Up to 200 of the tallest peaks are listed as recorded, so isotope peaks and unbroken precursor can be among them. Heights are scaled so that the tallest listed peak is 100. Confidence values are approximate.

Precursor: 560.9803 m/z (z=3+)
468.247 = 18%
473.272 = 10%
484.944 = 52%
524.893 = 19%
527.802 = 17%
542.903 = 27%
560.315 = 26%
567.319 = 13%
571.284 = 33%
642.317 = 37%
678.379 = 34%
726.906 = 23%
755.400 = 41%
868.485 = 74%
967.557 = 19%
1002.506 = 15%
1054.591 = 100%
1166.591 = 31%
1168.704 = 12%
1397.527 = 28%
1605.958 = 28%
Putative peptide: LDPSTLSVLLAHSEAK
How sure: 99%
Other possibilities: -
Mods: none | Calculated monoisotopic mass: 1679.9094 Da | Error: +5.7 ppm | Explained intensity: 65% | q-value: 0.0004 | Neutral mass: 1679.919 Da
Annotated peaks: 484.944 (y14^3); 527.802 (y10^2); 571.284 (y5); 642.317 (y6); 678.379 (y13^2); 726.906 (y14^2); 755.400 (y7); 868.485 (y8); 967.557 (y9); 1054.591 (y10)

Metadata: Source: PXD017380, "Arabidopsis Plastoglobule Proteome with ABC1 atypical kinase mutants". The sample analysed here came from Arabidopsis thaliana. Experimental condition: strain: Col-0; time: 2.5 weeks growth; medium: soil, 16 hour photoperiod. The proteins had been digested by trypsin. Spectrometer: Q Exactive.